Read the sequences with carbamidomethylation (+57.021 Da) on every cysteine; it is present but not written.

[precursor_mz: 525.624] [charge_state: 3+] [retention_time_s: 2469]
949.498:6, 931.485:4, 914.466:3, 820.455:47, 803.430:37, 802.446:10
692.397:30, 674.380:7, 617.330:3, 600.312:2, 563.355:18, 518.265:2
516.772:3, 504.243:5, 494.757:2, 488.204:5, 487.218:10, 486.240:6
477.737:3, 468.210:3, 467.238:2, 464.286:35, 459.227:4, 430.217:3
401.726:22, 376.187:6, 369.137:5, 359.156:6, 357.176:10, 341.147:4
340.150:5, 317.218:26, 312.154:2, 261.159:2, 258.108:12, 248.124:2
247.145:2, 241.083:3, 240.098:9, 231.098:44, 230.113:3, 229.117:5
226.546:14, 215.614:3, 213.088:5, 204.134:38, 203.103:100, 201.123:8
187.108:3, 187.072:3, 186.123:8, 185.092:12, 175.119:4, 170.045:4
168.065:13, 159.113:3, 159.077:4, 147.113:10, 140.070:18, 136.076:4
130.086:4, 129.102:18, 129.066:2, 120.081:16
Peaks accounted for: y1 +R (175.119); b2 +DL (229.117); b3 +Q (357.176); b3-NH3 (340.150); a2 (201.123)
Likeliest peptide: DLQIM(ox)ADKIVEKR, probability 0.80
Observed mass: 1573.850 Da
Likely interfering peptide: TEQEVFLGK/2 at m/z 525.78, with y1 (147.113); y2 (204.134); b2 (231.098); y3 (317.218); b3 (359.156); y4 (464.286); y5 (563.355); y6 (692.397); y7 (820.455); y8 (949.498)

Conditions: The origin of the sample is Fervidobacterium pennivorans DSM 9078. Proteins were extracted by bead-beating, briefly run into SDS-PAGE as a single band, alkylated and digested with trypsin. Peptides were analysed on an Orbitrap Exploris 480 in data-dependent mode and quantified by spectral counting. Conditions of this sample: strain: DSM 9078; genome: CP003260. Digest: trypsin. Spectra were acquired on Orbitrap Exploris 480.